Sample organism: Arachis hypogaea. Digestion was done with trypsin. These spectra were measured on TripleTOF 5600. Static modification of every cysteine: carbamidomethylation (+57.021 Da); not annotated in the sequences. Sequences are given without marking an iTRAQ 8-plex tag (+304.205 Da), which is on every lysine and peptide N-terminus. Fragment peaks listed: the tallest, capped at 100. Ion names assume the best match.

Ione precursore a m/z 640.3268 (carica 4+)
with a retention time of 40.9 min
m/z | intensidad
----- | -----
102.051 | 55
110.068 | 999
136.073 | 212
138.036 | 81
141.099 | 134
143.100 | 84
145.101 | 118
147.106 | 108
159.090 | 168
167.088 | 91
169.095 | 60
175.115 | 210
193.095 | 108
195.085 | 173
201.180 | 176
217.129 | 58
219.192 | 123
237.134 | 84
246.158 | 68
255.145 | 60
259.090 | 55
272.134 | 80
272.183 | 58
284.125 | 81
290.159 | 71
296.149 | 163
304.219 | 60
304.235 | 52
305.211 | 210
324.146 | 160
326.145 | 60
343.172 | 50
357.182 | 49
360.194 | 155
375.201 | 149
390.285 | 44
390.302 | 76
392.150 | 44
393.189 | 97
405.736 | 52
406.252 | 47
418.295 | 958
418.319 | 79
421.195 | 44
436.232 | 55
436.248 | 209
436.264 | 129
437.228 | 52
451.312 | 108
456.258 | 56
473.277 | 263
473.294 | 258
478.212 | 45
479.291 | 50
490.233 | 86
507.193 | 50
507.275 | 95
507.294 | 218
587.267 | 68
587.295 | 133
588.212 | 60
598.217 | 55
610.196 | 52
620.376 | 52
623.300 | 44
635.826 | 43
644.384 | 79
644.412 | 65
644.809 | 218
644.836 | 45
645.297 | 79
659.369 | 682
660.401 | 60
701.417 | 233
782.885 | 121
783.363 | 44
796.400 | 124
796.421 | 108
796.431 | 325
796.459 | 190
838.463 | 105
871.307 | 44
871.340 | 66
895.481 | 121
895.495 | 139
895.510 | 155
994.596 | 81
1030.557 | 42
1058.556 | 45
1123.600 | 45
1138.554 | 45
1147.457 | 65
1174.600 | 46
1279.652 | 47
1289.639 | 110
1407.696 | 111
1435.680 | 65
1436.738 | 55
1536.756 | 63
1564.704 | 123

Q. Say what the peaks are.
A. 159.090 immonium W; 272.134 y2-NH3; 284.125 int. PEG; 305.211 cleaved tag; 343.172 y3-NH3; 360.194 y3; 375.201 y9^3; 390.302 a1; 418.295 b1; 437.228 int. HWL; 456.258 y4-NH3; 473.277 y4; 587.295 b8^2; 635.826 y10^2; 644.384 b3; 644.809 b9^2; 659.369 y5; 701.417 b4; 796.421 y6; 838.463 b5; 895.495 b6; 1030.557 a7; 1058.556 b7; 1123.600 y9; 1435.680 b10; 1564.704 b11

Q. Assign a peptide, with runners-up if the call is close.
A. LPEGHGYDDFEVVHWLANR
Assignment confidence: 0.99

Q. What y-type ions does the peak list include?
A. y3, y4, y5, y6, y9 and y10.